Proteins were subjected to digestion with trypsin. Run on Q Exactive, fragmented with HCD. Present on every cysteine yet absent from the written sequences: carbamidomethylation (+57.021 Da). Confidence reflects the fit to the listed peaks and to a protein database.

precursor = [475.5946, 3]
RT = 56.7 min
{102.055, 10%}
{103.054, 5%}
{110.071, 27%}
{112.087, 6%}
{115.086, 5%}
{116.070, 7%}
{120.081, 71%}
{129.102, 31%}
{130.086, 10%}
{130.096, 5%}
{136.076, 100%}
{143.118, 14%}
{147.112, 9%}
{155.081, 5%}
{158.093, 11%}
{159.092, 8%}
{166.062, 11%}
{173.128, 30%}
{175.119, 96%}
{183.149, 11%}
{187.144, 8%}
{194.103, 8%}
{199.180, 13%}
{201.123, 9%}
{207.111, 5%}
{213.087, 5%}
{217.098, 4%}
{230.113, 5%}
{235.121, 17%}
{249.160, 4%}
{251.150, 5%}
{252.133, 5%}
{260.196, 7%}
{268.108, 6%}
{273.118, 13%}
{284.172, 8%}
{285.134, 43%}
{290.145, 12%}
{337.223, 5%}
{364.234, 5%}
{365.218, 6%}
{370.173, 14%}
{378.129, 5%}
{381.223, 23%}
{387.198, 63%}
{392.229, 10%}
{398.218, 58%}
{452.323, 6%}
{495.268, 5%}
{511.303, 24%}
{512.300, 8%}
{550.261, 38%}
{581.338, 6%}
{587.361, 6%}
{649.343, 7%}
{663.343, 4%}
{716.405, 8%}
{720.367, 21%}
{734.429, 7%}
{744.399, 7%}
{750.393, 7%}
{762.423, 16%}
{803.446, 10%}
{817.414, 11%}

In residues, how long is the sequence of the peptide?
12 residues long.

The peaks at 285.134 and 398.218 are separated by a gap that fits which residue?
The residue matching the gap of 113.084 is leucine or isoleucine (L/I), residue mass 113.084.

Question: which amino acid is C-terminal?
Arginine (R)

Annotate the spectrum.
mz,ion
175.119,y1 +R
290.145,y2 +D
387.198,y3 +P
194.103,y3^2
550.261,y4 +Y
663.343,y5 +I
720.367,y6 +G
817.414,y7 +P
285.134,b2 +FH
398.218,b3 +I
511.303,b4 +L
762.423,b7 +PPG
158.093,y1-NH3
273.118,y2-NH3
370.173,y3-NH3
734.429,a7
155.081,int. PG
213.087,int. PD
251.150,int. HI
252.133,int. PPG
364.234,int. HIL
365.218,int. LPPG
110.071,imm. H
112.087,imm. R-NH3
120.081,imm. F
136.076,imm. Y

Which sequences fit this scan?
FHILPPGIYPDR, 99%

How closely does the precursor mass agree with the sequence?
Against the calculated m/z of 475.5943, the error is +0.5 ppm.

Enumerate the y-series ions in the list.
y1, y2, y3, y4, y5, y6 and y7.

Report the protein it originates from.
Glucosyltransferase I (waaG, Q8XDB7), residues 162 to 173.